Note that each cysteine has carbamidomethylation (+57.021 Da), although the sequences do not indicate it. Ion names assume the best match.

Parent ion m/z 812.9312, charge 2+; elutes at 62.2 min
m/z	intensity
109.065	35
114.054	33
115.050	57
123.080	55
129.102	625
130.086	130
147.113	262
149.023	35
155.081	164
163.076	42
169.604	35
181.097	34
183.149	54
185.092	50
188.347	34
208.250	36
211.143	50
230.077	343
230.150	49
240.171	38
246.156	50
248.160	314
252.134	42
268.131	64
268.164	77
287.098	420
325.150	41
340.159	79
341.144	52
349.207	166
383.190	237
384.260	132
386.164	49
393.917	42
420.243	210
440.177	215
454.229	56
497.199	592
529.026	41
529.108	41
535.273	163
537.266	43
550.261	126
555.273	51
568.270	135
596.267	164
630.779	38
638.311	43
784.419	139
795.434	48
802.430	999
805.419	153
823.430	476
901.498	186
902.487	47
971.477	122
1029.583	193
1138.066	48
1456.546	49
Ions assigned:
ion	m/z
y1 +K	147.113
y2 +T	248.160
y3 +T	349.207
y4 +A	420.243
y5 +D	535.273
y8 +PGI	802.430
y9 +V	901.498
y10 +K	1029.583
b3 +(pyro)-QVG	268.131
b4 +G	325.150
b5 +D	440.177
b6 +G	497.199
b7 +V	596.267
b9 +KV	823.430
y1-H2O	129.102
y1-NH3	130.086
y2-H2O	230.150
y8-H2O	784.419
b9-H2O	805.419
a7	568.270
a9	795.434
internal-GG	115.050
internal-PG	155.081
internal-GGD	230.077
internal-PGI	268.164
internal-GGDG	287.098
internal-PGID	383.190
internal-GVKV	384.260
internal-PGIDA	454.229
internal-PGIDAT	555.273
Hits:
- (pyro)-QVGGDGVKVPGIDATTK 0.99
Mods: cyclisation to pyroglutamate on the N-terminus
Monoisotopic mass: 1623.8468 Da
Precursor error: +0.6 ppm
Explained intensity: 83%
Species: Homo sapiens

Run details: The origin of the sample is Homo sapiens. Experimental condition: material: primary macrophages; treatment: influenza A virus infection (H3N2 Udorn); time: 6 h; extract: phosphopeptide enrichment (iron affinity); method: Q Exactive positive DDA top10 HCD, 110 min gradient. Frag. method: HCD.